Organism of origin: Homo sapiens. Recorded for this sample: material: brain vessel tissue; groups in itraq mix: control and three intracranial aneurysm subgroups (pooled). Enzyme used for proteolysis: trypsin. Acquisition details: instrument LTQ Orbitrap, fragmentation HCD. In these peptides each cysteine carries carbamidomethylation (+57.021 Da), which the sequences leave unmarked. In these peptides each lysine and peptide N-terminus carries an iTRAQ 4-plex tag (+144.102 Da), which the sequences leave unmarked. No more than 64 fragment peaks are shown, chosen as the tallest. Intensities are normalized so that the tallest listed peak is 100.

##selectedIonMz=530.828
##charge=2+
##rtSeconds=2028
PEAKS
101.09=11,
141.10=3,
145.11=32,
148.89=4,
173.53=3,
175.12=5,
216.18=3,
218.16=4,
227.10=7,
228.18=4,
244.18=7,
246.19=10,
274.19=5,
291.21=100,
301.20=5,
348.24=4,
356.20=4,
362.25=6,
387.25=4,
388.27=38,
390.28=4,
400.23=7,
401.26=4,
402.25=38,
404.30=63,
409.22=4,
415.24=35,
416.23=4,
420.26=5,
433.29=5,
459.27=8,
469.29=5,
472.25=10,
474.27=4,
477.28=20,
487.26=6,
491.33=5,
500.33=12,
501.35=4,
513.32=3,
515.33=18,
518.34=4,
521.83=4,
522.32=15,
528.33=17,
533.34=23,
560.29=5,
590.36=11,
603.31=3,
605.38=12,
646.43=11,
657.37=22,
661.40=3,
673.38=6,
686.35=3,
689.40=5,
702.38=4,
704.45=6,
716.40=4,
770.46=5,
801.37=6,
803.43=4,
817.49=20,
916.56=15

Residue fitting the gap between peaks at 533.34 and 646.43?
They sit 113.09 apart, and that matches leucine or isoleucine (L/I) (residue mass 113.08).

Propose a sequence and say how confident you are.
VGNIEIK - fairly high

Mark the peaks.
- tag ion, 145.11
- a1+, 216.18
- b1+, 244.18
- y1-NH3+, 274.19
- y1+, 291.21
- b2+, 301.20
- a3+, 387.25
- y2+, 404.30
- b3+, 415.24
- a4+, 500.33
- y3-H2O+, 515.33
- p-H2O++, 521.83
- p-NH3++, 522.32
- b4+, 528.33
- y3+, 533.34
- y4+, 646.43
- b5+, 657.37
- b6+, 770.46
- y6+, 817.49

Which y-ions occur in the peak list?
y1, y2, y3, y4 and y6.

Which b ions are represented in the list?
b1, b2, b3, b4, b5 and b6.

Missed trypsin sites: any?
It has none.

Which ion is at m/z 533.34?
m/z 533.34 represents y3+, namely the last 3 residues (EIK), charge 1+.